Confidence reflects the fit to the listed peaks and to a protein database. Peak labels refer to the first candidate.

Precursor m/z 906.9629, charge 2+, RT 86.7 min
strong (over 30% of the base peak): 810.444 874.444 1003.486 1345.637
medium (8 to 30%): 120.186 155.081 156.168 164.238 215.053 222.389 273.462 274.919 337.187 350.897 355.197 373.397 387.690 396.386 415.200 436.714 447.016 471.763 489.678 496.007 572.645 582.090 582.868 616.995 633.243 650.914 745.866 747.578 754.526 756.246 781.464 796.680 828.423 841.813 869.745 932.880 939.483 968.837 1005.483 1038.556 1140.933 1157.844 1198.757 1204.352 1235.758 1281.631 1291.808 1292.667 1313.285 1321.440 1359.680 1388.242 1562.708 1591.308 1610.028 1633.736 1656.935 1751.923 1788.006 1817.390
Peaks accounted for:
155.081 b2
337.187 b4-H2O
355.197 b4
810.444 y8-CH4SO
874.444 y8
939.483 b9
1003.486 y9
1038.556 y10-CH4SO
1345.637 y12
Proposed peptide: GPISIDQVEPAAAIM[Oxidation]ER 0.90
Explained intensity: 28%
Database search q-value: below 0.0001
Measured neutral mass: 1811.911 Da

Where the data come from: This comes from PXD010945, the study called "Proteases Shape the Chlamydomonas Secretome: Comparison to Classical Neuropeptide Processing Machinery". Taxon: Chlamydomonas reinhardtii. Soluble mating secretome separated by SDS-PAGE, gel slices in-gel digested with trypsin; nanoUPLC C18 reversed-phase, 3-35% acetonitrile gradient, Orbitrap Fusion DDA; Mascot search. Experimental condition: material: soluble secretome of mating gametes; extract: SDS-PAGE gel slice, tryptic digest. Cleaved with trypsin. The instrument was Orbitrap Fusion.